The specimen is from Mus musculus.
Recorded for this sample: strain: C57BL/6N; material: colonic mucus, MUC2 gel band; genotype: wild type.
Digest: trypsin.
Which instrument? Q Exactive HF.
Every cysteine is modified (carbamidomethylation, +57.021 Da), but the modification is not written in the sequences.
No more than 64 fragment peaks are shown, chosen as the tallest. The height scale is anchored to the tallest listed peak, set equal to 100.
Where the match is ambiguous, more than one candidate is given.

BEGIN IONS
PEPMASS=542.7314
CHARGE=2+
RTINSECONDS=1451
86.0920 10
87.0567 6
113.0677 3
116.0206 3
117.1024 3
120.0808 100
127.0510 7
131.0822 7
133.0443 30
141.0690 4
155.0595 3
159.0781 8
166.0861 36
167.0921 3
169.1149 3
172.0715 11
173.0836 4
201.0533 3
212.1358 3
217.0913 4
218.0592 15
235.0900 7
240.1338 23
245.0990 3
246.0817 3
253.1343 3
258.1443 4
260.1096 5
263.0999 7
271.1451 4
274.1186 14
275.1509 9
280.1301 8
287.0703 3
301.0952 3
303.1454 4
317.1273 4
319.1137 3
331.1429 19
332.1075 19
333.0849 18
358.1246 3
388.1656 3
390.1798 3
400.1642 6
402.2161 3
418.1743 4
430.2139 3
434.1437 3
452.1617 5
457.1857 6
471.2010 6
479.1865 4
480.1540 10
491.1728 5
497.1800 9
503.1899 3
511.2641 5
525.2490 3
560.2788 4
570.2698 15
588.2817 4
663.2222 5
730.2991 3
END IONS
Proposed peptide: GTVCGLCGNF
Match probability: 99%
Monoisotopic mass: 1083.4478 Da
Observed mass: 1083.448 Da
Stretches of unproven order: G1-T2, G5-L6, C7-G8
Ion assignments:
- immonium N, 87.0567
- immonium F, 120.0808
- a2, 131.0822
- immonium C(cam), 133.0443
- b2, 159.0781
- y1, 166.0861
- int. GN, 172.0715
- int. CG, 218.0592
- b3-H2O, 240.1338
- b3, 258.1443
- y2-NH3, 263.0999
- y2, 280.1301
- int. VCG, 317.1273
- int. CGL, 331.1429
- int. GLCG, 388.1656
- a4, 390.1798
- b4-H2O, 400.1642
- b4, 418.1743
- int. VCGL, 430.2139
- b5-H2O, 457.1857
- y4-NH3, 480.1540
- int. CGLC, 491.1728
- y4, 497.1800
- b6-H2O, 570.2698
- b6, 588.2817
- b7-H2O, 730.2991